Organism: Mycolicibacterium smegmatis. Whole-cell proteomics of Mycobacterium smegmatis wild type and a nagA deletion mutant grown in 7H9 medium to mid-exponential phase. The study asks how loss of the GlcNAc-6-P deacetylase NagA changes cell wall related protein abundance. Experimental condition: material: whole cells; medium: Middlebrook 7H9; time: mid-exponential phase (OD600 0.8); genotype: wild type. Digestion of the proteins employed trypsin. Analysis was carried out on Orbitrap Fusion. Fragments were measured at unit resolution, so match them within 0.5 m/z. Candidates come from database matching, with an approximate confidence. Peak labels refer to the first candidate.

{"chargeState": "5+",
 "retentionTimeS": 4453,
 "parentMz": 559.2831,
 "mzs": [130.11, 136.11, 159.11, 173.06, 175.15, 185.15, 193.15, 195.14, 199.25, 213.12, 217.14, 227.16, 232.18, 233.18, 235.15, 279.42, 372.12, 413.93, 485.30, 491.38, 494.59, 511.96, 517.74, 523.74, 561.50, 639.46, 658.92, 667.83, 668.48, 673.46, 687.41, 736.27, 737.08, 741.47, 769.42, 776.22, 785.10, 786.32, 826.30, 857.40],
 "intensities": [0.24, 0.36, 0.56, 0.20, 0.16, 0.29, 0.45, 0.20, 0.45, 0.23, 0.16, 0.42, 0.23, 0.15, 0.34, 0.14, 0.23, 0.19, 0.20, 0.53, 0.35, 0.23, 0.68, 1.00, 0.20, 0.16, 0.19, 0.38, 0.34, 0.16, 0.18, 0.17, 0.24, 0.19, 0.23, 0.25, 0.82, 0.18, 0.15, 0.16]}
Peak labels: 175.15 y1+, 232.18 y2+, 279.42 y5++, 769.42 y7+, 826.30 y8+, 413.93 y8++, 639.46 y12++, 667.83 y13++, 736.27 y14++, 491.38 y14+++, 785.10 y15++, 523.74 y15+++, 561.50 y16+++, 741.47 y21+++, 372.12 b3+, 485.30 b4+, 687.41 b6+, 658.92 y13-H2O++, 159.11 imm W
Top candidate: WGQLSDVVLLLPHGHEGQGPDHTSGR
Confidence: 99%
Chemical formula: C122H186N38O38; Precursor error: +0.0 ppm; Explained intensity: 49%; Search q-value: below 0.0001; Protein: Multifunctional 2-oxoglutarate metabolism enzyme (kgd, A0R2B1); Residues: 999-1024; Order not shown by the fragments: W1-Q3, V7-L10, H15-Q18, P20-D21, H22-S24